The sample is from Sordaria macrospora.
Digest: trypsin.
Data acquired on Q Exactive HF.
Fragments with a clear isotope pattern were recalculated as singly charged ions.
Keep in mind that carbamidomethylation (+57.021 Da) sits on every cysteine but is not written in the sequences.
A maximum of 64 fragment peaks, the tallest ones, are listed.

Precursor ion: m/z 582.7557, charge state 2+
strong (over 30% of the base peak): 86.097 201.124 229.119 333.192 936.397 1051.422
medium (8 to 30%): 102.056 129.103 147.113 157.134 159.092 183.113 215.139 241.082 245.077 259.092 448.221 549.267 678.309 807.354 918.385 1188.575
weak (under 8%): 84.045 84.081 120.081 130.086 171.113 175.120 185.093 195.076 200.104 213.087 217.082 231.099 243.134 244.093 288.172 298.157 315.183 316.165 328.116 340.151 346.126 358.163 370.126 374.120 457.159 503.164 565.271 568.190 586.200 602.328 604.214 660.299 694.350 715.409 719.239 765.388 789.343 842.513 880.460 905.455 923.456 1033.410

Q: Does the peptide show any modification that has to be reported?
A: No, nothing to report.

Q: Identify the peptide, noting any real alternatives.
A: LDEEETDWK (0.99)

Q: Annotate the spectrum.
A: immonium L/I (86.097), y2 (333.192), b2 (229.119), a2 (201.124), y8 (1051.422), y7 (936.397), y4 (549.267), y5 (678.309), y6 (807.354), y1 (147.113), y3 (448.221), int(DE) (245.077), y7-H2O (918.385), immonium W (159.092), immonium E (102.056), y1-H2O (129.103), int(EE-H2O) (241.082), int(EE) (259.092), int(TD) (217.082), y2-NH3 (316.165), y8-H2O (1033.410), y5-H2O (660.299), y1-NH3 (130.086), int(DEE) (374.120), b3 (358.163), int(ET-H2O) (213.087), int(ETD) (346.126), immonium E-H2O (84.045), immonium K-NH3 (84.081), y6-H2O (789.343), y2-H2O (315.183), int(DEEE) (503.164), int(ETD-H2O) (328.116), int(ET) (231.099), b3-H2O (340.151)